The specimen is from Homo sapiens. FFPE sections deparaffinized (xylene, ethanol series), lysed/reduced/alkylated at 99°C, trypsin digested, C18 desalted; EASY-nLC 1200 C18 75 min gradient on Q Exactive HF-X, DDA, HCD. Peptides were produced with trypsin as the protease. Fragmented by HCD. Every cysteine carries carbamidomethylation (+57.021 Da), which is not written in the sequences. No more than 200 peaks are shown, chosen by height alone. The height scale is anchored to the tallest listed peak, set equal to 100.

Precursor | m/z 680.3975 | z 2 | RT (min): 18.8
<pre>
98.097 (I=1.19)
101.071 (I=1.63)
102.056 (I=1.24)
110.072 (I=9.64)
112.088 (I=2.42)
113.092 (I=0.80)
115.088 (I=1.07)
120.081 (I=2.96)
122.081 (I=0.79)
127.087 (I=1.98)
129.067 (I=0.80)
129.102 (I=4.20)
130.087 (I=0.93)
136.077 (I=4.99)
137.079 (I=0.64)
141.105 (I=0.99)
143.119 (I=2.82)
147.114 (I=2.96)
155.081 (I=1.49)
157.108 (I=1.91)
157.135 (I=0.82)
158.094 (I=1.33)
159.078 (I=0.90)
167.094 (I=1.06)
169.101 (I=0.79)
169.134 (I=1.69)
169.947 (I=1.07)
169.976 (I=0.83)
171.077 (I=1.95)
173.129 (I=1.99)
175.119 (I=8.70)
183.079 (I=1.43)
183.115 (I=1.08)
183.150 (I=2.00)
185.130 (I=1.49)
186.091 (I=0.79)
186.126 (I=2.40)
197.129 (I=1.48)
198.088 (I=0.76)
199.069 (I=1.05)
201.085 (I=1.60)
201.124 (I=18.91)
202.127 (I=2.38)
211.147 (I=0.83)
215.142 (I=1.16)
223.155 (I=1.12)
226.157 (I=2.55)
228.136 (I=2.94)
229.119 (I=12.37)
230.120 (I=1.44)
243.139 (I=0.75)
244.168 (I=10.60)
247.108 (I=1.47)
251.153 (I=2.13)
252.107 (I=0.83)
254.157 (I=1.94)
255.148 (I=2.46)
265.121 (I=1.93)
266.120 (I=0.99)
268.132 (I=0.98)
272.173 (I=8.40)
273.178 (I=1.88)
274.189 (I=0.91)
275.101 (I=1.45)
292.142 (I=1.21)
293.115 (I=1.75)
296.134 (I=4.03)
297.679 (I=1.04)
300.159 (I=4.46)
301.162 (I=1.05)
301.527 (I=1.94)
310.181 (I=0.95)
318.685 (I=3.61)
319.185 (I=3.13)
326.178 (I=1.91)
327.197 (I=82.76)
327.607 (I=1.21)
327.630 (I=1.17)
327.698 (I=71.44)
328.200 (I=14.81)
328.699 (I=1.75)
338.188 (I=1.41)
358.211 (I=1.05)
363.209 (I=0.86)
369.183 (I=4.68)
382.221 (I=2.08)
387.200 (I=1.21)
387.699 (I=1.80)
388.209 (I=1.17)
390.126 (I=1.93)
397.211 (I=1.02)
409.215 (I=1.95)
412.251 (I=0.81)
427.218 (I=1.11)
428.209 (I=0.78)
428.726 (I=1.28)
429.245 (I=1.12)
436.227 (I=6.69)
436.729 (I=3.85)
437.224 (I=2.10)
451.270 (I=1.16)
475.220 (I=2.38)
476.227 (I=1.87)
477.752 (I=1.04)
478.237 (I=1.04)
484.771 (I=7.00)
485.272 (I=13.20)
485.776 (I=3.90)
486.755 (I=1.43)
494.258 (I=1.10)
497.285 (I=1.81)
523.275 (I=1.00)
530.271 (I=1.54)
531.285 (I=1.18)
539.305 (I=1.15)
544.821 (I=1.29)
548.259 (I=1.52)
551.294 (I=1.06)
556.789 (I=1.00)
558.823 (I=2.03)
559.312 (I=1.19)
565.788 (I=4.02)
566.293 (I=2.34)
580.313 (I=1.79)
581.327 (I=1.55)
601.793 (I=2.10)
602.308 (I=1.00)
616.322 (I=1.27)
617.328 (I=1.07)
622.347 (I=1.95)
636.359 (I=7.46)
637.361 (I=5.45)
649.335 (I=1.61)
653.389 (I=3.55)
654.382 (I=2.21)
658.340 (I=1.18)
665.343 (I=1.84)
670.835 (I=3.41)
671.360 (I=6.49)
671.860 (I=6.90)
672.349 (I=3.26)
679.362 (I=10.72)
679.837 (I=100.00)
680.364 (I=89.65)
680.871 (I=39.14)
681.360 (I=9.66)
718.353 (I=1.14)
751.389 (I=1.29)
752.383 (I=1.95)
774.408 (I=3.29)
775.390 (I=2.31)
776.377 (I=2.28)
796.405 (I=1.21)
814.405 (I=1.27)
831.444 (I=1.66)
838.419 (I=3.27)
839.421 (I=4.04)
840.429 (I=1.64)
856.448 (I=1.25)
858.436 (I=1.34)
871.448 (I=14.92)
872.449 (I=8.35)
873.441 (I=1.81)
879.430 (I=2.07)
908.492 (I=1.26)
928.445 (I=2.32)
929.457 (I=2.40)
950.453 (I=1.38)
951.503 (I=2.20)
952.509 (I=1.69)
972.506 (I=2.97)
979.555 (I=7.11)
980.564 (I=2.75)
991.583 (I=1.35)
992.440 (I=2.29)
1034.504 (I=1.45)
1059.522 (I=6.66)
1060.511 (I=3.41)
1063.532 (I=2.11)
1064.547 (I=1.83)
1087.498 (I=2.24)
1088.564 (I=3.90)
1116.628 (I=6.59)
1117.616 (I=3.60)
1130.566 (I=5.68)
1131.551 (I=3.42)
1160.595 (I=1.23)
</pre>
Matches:
1. RPDLVVEVAHPK, probability 0.85
Elemental formula: C61H102N18O17
Monoisotopic mass: 1358.7670 Da
Precursor error: +9.9 ppm
Bond coverage: 5 of 11
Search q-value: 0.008
Organism: Homo sapiens
Neutral mass: 1358.780 Da
Matched peaks:
m/z 102.06: Imm-E
m/z 110.07: Imm-H
m/z 112.09: Imm-R-NH3
m/z 129.10: y1-H2O
m/z 130.09: y1-NH3
m/z 147.11: y1
m/z 226.16: y2-H2O
m/z 244.17: y2
m/z 254.16: b2
m/z 369.18: b3
m/z 544.82: y10-H2O++
m/z 558.82: b10++
m/z 979.56: b9
m/z 980.56: b9 13C
m/z 991.58: y9
m/z 1116.63: b10